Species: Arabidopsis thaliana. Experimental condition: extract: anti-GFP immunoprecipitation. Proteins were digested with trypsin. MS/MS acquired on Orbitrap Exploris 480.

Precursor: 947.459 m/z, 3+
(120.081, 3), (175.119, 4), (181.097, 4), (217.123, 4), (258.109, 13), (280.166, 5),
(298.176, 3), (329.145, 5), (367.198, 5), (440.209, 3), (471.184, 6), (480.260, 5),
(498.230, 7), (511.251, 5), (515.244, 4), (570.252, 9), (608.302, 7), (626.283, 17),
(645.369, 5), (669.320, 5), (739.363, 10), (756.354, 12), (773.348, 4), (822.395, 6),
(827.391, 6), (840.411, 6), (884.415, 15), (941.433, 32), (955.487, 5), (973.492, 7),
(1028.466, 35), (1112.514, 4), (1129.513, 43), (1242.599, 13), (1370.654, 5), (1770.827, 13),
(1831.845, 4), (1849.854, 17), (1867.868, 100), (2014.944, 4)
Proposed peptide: ARARPEDEEEPSPPQGLPGSAIHN[Deamidated]ER 35%
Measured neutral mass: 2839.355 Da
Fragment matches:
175.119	y1
669.320	y5
827.391	y7
884.415	y8